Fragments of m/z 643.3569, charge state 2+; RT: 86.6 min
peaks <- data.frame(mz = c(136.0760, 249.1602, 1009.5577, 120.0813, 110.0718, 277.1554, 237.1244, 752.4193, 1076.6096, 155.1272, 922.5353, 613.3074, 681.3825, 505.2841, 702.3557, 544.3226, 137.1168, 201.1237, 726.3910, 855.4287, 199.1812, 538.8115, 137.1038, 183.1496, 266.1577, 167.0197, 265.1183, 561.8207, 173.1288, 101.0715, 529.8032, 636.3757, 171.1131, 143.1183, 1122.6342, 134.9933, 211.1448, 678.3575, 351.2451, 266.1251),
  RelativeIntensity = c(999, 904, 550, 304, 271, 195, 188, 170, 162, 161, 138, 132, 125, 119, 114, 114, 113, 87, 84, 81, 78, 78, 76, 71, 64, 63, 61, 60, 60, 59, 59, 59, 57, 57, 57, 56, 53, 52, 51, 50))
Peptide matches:
#1 YLSGIAHFLEK[Label:13C(6)15N(2)] | firm
Precursor mass error: +2.7 ppm
Backbone bonds with an ion: 6 of 10
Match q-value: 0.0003
From protein: Mitochondrial-processing peptidase subunit alpha (PMPCA, Q10713)
Residues: 104-114
Species: Homo sapiens
Measured neutral mass: 1284.699 Da
Fragment annotation: immonium H at 110.0718, immonium F at 120.0813, immonium Y at 136.0760, y1-H2O+ at 137.1168, int. GI-CO at 143.1183, y1+ at 155.1272, int. GI at 171.1131, int. LS-CO at 173.1288, int. LS at 201.1237, a2+ at 249.1602, y2-H2O+ at 266.1577, b2+ at 277.1554, y9++ at 505.2841, y4+ at 544.3226, y10++ at 561.8207, y5+ at 681.3825, y6+ at 752.4193, y9+ at 1009.5577, y10+ at 1122.6342

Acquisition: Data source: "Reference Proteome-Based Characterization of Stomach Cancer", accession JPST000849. The material is from Homo sapiens. Enzyme: trypsin. Recorded with HCD fragmentation (instrument: Q Exactive).